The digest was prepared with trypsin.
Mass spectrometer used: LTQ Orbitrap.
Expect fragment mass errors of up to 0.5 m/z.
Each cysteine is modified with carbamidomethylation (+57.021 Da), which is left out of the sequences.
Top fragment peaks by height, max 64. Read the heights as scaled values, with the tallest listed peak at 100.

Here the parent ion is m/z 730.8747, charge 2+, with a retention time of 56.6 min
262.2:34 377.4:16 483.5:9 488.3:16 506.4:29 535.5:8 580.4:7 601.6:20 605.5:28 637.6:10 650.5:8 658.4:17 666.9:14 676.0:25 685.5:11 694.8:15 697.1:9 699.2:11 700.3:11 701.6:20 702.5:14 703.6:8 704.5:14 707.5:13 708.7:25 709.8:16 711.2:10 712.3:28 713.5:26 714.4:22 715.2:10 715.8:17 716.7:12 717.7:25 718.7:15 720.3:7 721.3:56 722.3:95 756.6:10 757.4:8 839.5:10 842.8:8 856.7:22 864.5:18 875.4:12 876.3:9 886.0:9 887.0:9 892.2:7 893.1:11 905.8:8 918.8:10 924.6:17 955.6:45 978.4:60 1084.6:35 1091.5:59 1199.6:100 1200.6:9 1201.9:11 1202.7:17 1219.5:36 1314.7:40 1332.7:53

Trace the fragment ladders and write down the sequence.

The precursor m/z of 730.8747 at charge 2+ translates to a neutral mass of 1459.735 Da.

With water plus a proton (19.018) as the starting point, the y ladder from the C-terminus reads:
y2 262.2: +243.2 = a gap that fits D + K/Q, or E + N, or G + W, or R + S (order open)
y3 377.4: +115.2 = D
y4 506.4: +129.0 = E
y5 605.5: +99.1 = V
y6 704.5: +99.0 = V
y7 864.5: +160.0 = C(+57.02)
y8 978.4: +113.9 = N
y9 1091.5: +113.1 = L/I
y10 1219.5: +128.0 = K/Q
y11 1332.7: +113.2 = L/I
Gap between the last y ion and the whole peptide (MH+): 128.0 = K/Q

b series (read from the N-terminus; start 1.007, a proton):
b? 483.5: +482.5 = an unresolved gap
b? 856.7: +373.2 = an unresolved gap
b? 955.6: +98.9 = V
b? 1084.6: +129.0 = E
b? 1199.6: +115.0 = D
b? 1314.7: +115.1 = D
Subtracting water and the last b ion from MH+: 128.0 = K/Q

KLQINCVVEDDK is the matched peptide, and its calculated mass is 1459.734 Da. The masses do not tell L from I or K from Q, so that choice is not read from the ladders.

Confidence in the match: 99%
Ion assignments:
262.2: y2
377.4: y3
506.4: y4
605.5: y5
704.5: y6
864.5: y7
978.4: y8
1091.5: y9
1219.5: y10
1332.7: y11
666.9: y11 2+
483.5: b4
856.7: b7
955.6: b8
1084.6: b9
1199.6: b10
1314.7: b11
488.3: y4-H2O
1202.7: y10-NH3
580.4: b5-NH3
839.5: b7-NH3
722.3: precursor-H2O 2+
1200.6: b10 isotope